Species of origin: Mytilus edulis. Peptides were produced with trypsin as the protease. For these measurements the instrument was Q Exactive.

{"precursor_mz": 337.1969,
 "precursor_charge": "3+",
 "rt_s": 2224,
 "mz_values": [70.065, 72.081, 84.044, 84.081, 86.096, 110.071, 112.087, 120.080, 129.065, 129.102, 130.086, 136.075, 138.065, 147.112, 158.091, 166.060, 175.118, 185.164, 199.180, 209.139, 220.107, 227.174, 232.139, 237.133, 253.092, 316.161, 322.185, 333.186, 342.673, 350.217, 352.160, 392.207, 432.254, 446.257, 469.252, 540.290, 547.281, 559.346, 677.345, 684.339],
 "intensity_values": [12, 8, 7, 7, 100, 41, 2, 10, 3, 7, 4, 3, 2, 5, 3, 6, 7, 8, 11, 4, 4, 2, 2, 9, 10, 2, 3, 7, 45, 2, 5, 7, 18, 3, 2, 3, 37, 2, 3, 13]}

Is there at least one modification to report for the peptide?
No reportable modification.

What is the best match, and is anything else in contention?
IIVHDVTGR (confidence 0.99)

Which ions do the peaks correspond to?
175.118 = y1; 232.139 = y2; 333.186 = y3; 432.254 = y4; 547.281 = y5; 684.339 = y6; 342.673 = y6^2; 392.207 = y7^2; 227.174 = b2; 158.091 = y1-NH3; 316.161 = y3-NH3; 199.180 = a2; 209.139 = int VH-CO; 237.133 = int VH; 253.092 = int HD; 350.217 = int IVH; 352.160 = int VHD; 72.081 = imm(V); 86.096 = imm(L/I); 110.071 = imm(H); 112.087 = imm(R-NH3)